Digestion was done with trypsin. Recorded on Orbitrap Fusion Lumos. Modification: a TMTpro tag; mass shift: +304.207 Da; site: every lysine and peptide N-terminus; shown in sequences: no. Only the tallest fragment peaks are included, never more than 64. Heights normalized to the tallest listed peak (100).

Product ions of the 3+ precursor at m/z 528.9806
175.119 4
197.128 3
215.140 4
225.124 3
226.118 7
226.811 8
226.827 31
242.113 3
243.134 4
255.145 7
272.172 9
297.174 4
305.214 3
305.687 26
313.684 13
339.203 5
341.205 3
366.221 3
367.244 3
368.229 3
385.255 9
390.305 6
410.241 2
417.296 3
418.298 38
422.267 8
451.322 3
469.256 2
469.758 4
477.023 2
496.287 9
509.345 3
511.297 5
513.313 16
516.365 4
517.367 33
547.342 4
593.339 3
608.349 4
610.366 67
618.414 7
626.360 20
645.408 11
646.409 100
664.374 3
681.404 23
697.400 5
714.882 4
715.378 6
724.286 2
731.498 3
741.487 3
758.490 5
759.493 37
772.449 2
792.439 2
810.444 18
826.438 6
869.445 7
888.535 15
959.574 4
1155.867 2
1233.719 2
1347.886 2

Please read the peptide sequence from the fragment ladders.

The precursor ion at m/z 528.9806 carries charge 3+, so its neutral mass is 1583.920 Da.

Stepping through the y ions from the C-terminus, beginning from water plus a proton (19.018):
y1 175.119: +156.101 = R
y2 272.172: +97.053 = P
y3 385.255: +113.083 = L/I
y4 513.313: +128.058 = Q
y5 626.360: +113.047 = P(+15.99)
y6 697.400: +71.040 = A
y7 826.438: +129.038 = E
Taking the last y ion from MH+ leaves 758.49 = an unassigned stretch

b series, read from the N-terminus, beginning at a proton (1.007):
b1 418.298: +417.291 = L/I with the terminal +304.21
b2 517.367: +99.069 = V
b3 646.409: +129.042 = E
b4 759.493: +113.084 = L/I
b5 888.535: +129.042 = E
b6 959.574: +71.039 = A

The peptide IVELEAP[+15.9949]QLPR is the match, with a theoretical mass of 1583.921 Da. Telling L from I takes more than these masses.

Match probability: 85%
Annotation:
y1	175.119
int. EL-CO	215.140
int. EL-H2O	225.124
int. P[+15.9949]Q	242.113
int. EL	243.134
y2-NH3	255.145
y2	272.172
intact tag	305.214
y5²⁺	313.684
int. QLP	339.203
y3-H2O	367.244
y3-NH3	368.229
y3	385.255
a1	390.305
b1	418.298
y4-NH3	496.287
y4	513.313
b2	517.367
a3	618.414
y5	626.360
b3	646.409
y6	697.400
a4	731.498
b4-H2O	741.487
b4	759.493
y7	826.438
b5	888.535
b6	959.574